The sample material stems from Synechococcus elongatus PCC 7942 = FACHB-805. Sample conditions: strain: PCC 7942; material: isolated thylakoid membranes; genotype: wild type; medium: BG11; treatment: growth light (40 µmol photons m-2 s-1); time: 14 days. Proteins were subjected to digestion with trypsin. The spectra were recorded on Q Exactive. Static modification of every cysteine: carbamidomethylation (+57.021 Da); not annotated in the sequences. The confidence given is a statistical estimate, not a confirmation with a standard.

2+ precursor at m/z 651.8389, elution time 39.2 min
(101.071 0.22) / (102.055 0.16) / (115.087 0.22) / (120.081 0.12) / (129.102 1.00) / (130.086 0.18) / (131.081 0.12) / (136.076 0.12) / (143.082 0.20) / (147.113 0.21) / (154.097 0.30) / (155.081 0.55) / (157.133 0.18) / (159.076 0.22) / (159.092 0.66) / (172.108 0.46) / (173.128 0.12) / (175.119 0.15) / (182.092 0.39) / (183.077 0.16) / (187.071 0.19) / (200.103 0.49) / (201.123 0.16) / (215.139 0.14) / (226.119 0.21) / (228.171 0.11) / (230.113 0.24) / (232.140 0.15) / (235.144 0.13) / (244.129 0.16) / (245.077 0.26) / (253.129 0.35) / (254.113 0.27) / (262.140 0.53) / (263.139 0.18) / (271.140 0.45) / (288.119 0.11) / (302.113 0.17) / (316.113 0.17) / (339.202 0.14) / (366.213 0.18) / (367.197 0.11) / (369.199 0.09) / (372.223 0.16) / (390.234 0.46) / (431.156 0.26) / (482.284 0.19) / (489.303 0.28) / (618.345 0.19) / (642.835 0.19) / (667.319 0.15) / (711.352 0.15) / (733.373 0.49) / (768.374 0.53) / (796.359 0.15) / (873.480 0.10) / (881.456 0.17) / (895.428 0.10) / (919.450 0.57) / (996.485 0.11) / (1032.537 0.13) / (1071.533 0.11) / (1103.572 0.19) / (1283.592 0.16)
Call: QAALWDEVKDK, probability 0.99
Elemental formula: C58H91N15O19
Theoretical neutral mass: 1301.6616 Da
Share of listed intensity explained: 65%
Bonds covered: 9 of 10
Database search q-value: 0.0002
Measured neutral mass: 1301.663 Da
Ions assigned: y1 (147.113), y2 (262.140), y3 (390.234), y4 (489.303), y5 (618.345), y6 (733.373), y7 (919.450), y8 (1032.537), y9 (1103.572), b2 (200.103), b3 (271.140), y1-H2O (129.102), y1-NH3 (130.086), y2-H2O (244.129), y3-H2O (372.223), b2-H2O (182.092), b2-NH3 (183.077), b3-H2O (253.129), b3-NH3 (254.113), b4-H2O (366.213), b6-H2O (667.319), b7-H2O (796.359), b8-H2O (895.428), a1 (101.071), a2 (172.108), precursor-H2O++ (642.835), internal AA-CO (115.087), internal AA (143.082), internal VK (228.171), internal DE (245.077), internal WD (302.113), internal WDE (431.156), imm E (102.055), imm W (159.092)